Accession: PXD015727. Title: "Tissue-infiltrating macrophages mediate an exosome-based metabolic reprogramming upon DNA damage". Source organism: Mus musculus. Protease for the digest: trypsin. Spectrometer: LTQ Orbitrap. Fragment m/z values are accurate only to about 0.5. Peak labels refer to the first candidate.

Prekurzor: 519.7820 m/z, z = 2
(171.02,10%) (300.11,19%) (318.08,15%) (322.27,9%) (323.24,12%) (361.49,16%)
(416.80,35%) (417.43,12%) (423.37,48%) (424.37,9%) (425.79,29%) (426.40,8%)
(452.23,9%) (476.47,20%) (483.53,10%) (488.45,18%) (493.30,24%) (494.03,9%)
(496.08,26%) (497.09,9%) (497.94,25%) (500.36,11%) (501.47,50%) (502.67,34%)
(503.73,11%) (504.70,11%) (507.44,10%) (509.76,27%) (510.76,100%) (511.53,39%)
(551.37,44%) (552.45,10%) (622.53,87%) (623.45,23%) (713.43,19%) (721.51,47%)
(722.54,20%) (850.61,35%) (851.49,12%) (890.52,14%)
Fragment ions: y2 322.27, y3 423.37, y4 551.37, y5 622.53, y6 721.51, y6^2 361.49, y7 850.61, y7^2 425.79, y8^2 476.47, b3 318.08, b4 417.43, b5 488.45, prec-H2O^2 510.76, y3 iso1 424.37, y4 iso1 552.45, y5 iso1 623.45, y6 iso1 722.54, y7 iso1 851.49
Top candidate: STEVAKTFR (confidence 0.99)
Formula: C45H75N13O15 | Monoisotopic mass: 1037.5506 Da | Bond coverage: 7 of 8 | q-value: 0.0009 | Protein: Plastin-2 (Lcp1, Q61233) | Species: Mus musculus | Residues the ladder does not order: F8-R9